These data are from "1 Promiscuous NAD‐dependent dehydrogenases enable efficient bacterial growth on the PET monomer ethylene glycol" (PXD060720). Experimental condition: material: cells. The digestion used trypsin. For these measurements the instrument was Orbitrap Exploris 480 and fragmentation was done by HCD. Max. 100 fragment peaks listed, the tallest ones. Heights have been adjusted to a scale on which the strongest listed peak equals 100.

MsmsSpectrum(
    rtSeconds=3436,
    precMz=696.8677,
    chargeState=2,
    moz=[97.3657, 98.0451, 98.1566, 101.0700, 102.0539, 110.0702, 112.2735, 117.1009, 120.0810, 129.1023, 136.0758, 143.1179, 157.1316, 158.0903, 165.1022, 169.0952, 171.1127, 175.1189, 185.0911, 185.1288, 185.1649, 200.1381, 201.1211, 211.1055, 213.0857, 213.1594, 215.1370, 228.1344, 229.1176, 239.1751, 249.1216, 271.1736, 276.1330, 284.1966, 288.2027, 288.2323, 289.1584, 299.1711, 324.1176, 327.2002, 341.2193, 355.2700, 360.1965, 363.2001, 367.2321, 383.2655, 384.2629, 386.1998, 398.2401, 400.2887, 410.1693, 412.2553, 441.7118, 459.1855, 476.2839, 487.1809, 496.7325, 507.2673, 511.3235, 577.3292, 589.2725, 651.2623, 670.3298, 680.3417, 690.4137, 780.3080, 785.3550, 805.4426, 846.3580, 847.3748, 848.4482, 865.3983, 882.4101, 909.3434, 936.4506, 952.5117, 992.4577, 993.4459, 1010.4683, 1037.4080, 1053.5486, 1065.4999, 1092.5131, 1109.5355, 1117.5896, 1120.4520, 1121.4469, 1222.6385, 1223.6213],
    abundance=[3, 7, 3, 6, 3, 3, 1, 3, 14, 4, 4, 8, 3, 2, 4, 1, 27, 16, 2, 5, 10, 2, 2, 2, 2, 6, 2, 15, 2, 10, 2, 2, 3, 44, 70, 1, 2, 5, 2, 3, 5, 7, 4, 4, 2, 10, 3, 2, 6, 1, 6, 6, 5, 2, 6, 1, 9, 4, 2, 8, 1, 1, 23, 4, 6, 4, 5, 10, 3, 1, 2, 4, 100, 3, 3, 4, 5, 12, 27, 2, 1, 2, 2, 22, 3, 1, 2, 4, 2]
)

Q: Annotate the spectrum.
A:
175.1189	y1
289.1584	y2
360.1965	y3
507.2673	y4
670.3298	y5
785.3550	y6
882.4101	y7
441.7118	y7++
1010.4683	y8
1109.5355	y9
171.1127	b2
284.1966	b3
383.2655	b4
511.3235	b5
158.0903	y1-NH3
992.4577	y8-H2O
993.4459	y8-NH3
496.7325	y8-H2O++
1092.5131	y9-NH3
143.1179	a2
355.2700	a4
157.1316	int. AI-CO
185.0911	int. PD-CO
185.1288	int. AI
185.1649	int. IV-CO
200.1381	int. VQ-CO
213.0857	int. PD
213.1594	int. IV
228.1344	int. VQ
341.2193	int. IVQ
412.2553	int. AIVQ
101.0700	Q immonium
120.0810	F immonium
136.0758	Y immonium

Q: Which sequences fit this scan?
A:
- VAIVQPDYFANR (prob. 99%)

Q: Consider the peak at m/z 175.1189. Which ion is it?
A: m/z 175.1189 is assigned as y1, that is, the last residue (R), charge 1+.

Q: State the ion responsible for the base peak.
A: That peak, m/z 882.4101, is y7: the last 7 residues (PDYFANR), charge 1+.